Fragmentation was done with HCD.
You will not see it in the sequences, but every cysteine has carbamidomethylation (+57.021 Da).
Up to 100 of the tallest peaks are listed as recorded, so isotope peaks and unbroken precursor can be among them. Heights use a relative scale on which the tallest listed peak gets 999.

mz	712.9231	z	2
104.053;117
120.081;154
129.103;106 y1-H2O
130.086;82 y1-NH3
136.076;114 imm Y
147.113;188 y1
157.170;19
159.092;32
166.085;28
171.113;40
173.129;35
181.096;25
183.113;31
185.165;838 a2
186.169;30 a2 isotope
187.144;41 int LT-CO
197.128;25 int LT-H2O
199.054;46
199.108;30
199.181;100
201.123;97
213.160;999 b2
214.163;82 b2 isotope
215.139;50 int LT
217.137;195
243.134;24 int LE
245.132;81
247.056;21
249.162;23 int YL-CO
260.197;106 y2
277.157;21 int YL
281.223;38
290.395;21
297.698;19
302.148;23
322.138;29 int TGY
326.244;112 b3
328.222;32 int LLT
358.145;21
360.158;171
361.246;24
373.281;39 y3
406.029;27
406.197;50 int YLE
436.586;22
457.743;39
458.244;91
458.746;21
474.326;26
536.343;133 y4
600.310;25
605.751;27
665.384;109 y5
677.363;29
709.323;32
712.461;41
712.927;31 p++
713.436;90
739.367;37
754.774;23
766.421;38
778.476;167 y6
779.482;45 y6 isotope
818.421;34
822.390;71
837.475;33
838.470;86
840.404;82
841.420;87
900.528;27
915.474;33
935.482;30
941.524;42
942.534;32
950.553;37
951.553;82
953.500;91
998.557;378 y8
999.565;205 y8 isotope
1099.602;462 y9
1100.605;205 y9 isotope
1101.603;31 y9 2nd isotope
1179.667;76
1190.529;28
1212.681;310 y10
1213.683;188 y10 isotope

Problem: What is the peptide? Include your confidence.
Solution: {"VLLTGYLEYLIK": "high, 99%"}

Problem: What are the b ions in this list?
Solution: b2 and b3.

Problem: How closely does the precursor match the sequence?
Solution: Expected m/z 712.9236; deviation -0.7 ppm.

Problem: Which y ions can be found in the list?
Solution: y1, y2, y3, y4, y5, y6, y8, y9 and y10.